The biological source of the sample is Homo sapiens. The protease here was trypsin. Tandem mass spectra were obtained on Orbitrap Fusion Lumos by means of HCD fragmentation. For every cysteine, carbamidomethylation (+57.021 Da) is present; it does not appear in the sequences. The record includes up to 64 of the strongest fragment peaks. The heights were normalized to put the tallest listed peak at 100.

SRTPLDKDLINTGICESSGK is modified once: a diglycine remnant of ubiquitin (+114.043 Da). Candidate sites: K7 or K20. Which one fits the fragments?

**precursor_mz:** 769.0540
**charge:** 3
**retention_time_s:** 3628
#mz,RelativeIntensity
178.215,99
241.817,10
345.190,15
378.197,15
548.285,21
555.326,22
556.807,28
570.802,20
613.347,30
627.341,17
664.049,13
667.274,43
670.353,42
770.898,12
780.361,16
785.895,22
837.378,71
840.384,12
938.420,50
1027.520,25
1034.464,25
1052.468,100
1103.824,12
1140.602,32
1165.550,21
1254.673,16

Compatible with y6 at 667.274, y8 at 837.378 and y9 at 938.420: K7. Not compatible: K20. With the modification at K7, the peptide reads SRTPLDK[GG]DLINTGICESSGK.

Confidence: near certain
Fragment ions: 345.19 -> b3 | 378.20 -> y4 | 555.33 -> b5 | 570.80 -> b9²⁺ | 627.34 -> b10²⁺ | 667.27 -> y6 | 670.35 -> b6 | 780.36 -> y7 | 837.38 -> y8 | 938.42 -> y9 | 1027.52 -> b8 | 1034.46 -> y10-H2O | 1052.47 -> y10 | 1140.60 -> b9 | 1165.55 -> y11